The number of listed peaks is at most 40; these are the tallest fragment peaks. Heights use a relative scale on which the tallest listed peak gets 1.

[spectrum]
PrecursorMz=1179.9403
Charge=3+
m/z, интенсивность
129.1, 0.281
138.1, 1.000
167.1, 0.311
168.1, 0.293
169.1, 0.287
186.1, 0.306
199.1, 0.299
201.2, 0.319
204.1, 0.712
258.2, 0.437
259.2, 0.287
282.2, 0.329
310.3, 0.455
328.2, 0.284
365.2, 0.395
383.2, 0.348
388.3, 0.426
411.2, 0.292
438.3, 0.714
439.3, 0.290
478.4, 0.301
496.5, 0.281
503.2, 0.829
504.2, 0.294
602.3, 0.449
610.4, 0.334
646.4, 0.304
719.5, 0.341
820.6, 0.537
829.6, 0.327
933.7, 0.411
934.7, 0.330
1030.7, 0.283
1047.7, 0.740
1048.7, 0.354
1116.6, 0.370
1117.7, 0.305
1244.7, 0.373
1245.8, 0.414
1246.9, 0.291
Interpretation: no reliable match

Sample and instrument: In terms of species, the sample is from Mus musculus. Mass spectrometer: Orbitrap Fusion Lumos. Fragment masses are of low resolution, good to about 0.5 m/z.